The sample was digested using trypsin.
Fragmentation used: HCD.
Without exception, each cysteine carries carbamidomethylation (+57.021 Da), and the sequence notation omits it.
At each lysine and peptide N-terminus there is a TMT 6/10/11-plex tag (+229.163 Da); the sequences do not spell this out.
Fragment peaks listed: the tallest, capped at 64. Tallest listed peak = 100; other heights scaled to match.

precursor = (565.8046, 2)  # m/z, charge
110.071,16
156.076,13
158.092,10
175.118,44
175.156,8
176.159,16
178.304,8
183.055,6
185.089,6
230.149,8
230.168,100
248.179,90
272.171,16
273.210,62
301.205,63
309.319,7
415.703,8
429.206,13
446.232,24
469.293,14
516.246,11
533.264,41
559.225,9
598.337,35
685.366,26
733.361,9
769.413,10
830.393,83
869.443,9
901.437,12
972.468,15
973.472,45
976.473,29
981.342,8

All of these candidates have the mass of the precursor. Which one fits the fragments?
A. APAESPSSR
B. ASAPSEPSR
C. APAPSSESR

Answer: A

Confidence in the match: 99%
Peak annotations:
158.092 y1-NH3
175.118 y1
185.089 int(SP)
230.168 whole tag
273.210 a1
301.205 b1
415.703 y8++
429.206 y4-NH3
446.232 y4
469.293 b3
533.264 y5
598.337 b4
685.366 b5
830.393 y8
869.443 b7